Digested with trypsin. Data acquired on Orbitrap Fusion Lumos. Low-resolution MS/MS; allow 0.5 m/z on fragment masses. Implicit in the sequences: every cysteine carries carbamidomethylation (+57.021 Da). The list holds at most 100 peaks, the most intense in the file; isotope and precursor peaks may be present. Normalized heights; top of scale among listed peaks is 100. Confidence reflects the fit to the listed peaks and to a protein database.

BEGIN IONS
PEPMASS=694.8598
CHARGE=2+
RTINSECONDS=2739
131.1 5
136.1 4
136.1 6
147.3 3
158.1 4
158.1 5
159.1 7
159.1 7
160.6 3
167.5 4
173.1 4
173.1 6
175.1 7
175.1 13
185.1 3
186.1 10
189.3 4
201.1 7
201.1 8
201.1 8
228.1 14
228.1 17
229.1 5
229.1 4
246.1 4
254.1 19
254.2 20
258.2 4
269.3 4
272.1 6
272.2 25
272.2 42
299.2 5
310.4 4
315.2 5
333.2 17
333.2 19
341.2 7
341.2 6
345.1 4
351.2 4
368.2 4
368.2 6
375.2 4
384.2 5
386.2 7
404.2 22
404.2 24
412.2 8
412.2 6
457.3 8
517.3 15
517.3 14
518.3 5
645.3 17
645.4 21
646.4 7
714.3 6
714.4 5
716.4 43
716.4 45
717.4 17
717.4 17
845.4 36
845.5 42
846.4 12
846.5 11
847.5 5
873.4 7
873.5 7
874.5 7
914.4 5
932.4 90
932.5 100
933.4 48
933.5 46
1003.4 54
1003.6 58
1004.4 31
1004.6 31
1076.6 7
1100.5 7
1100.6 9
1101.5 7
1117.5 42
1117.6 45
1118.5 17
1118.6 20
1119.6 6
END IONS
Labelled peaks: 175.1 y1, 246.1 y2, 333.2 y3, 404.2 y4, 517.3 y5, 645.4 y6, 716.4 y7, 845.5 y8, 932.5 y9, 1003.6 y10, 1117.6 y11, 159.1 b2, 272.2 b3, 457.3 b5, 158.1 y1-NH3, 228.1 y2-H2O, 315.2 y3-H2O, 914.4 y9-H2O, 1100.6 y11-NH3, 254.2 b3-H2O, 368.2 b4-H2O, 131.1 a2, 646.4 y6 M+1, 717.4 y7 M+1, 846.4 y8 M+1, 933.4 y9 M+1, 1004.4 y10 M+1, 1101.5 y11-NH3 M+1, 1118.5 y11 M+1
Candidate: ASLNASEAQLASAR [99%]
Modifications: none | Formula: C56H97N19O22 | Monoisotopic mass: 1387.7056 Da | Matched intensity: 46% | Bonds covered: 12 of 13 | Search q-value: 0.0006 | Precursor neutral mass: 1387.705 Da | Order not shown by the fragments: A1-S2